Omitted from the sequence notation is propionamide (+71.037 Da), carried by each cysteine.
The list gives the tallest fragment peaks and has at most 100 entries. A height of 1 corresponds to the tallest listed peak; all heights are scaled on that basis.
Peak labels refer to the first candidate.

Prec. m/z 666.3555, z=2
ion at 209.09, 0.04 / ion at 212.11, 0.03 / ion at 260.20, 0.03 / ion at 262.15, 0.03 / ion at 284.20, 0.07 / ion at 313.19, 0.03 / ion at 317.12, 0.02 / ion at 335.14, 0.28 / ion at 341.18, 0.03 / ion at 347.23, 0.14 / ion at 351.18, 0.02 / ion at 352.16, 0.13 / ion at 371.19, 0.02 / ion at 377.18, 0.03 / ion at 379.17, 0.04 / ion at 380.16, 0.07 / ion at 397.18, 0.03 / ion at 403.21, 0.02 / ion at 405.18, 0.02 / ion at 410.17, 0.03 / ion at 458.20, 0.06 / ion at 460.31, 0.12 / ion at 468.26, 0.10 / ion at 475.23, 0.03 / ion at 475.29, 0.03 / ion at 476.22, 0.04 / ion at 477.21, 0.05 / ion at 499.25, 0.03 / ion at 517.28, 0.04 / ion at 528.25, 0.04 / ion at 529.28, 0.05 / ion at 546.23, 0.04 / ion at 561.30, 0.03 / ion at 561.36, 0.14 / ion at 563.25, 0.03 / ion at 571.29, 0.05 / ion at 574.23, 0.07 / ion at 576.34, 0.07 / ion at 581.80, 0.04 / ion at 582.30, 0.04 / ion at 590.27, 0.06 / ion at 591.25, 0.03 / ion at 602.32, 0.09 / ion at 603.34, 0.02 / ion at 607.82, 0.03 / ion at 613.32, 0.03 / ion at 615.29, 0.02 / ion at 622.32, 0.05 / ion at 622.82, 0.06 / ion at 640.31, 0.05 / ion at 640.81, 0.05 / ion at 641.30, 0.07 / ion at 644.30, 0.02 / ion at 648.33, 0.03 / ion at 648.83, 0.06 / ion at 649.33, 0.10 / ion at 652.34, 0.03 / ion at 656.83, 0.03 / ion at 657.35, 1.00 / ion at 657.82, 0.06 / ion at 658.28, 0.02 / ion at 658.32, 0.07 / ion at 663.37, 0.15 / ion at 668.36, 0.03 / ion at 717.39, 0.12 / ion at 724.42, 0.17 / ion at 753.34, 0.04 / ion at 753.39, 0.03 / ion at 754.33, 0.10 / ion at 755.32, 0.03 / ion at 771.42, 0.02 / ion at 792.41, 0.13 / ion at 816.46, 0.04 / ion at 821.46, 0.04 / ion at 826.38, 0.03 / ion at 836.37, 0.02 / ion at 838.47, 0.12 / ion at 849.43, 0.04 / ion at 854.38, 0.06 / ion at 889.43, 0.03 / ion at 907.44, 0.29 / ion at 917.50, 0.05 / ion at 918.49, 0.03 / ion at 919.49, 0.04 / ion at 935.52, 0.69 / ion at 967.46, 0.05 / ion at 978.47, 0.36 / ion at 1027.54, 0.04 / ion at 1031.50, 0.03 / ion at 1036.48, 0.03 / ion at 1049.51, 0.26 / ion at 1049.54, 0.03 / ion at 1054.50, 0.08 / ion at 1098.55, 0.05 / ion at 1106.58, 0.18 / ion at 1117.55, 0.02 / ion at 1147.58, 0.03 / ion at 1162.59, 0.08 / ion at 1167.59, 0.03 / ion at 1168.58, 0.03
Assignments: {"347.23": "y(3) +SLK", "460.31": "y(4) +L", "561.36": "y(5) +T", "724.42": "y(6) +Y", "838.47": "y(7) +N", "935.52": "y(8) +P", "468.26": "y(8)++", "1106.58": "y(10) +GN", "602.32": "y(11)++ +P", "397.18": "b(4)", "917.50": "y(8)-H2O", "918.49": "y(8)-NH3", "209.09": "b(2)-NH3", "379.17": "b(4)-H2O", "380.16": "b(4)-NH3", "590.27": "b(6)-H2O", "591.25": "b(6)-NH3", "753.34": "b(7)-H2O", "854.38": "b(8)-H2O", "967.46": "b(9)-H2O", "1054.50": "b(10)-H2O", "657.35": "precursor-H2O++", "476.22": "internal-PNYT"}
Candidate peptides: {"QPGNPNYTLSLK": 0.99}
Precursor error: +6.3 ppm
Matched intensity: 43%
Backbone bonds with an ion: 8 of 11
Species: Homo sapiens
Observed mass: 1330.696 Da
Specificity: one end was not made by the enzyme
Order not shown by the fragments: G3-N4, S10-K12

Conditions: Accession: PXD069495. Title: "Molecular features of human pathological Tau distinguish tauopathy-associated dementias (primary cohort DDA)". The sample analysed here came from Homo sapiens. Digestion enzyme: trypsin. Acquisition was done on timsTOF Pro.